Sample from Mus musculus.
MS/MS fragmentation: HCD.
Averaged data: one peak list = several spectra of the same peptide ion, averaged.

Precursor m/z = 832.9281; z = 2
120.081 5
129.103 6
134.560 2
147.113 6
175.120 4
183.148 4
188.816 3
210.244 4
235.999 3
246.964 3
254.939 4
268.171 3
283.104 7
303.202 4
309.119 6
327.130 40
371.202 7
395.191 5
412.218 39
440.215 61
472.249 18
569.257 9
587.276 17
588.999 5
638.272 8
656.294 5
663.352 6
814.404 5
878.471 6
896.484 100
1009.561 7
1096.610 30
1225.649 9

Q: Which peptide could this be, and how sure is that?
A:
  E(-18.01)TNLESLPLVDTHSK, 99%

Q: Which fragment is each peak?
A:
* 147.113 = y(1)+
* 371.202 = y(3)+
* 472.249 = y(4)+
* 587.276 = y(5)+
* 896.484 = y(8)+
* 1009.561 = y(9)+
* 1096.610 = y(10)+
* 1225.649 = y(11)+
* 327.130 = b(3)+
* 440.215 = b(4)+
* 569.257 = b(5)+
* 656.294 = b(6)+
* 129.103 = y(1)-H2O+
* 878.471 = y(8)-H2O+
* 309.119 = b(3)-H2O+
* 638.272 = b(6)-H2O+
* 412.218 = a(4)+
* 663.352 = PLVDTH internal

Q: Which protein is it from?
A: Vimentin (Vim, P20152), residues 425 to 439.

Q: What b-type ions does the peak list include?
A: b3, b4, b5 and b6.

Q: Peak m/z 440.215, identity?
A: The signal at m/z 440.215 is annotated b(4)+: the first 4 residues (ETNL), charge 1+.

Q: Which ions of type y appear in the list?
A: y1, y3, y4, y5, y8, y9, y10 and y11.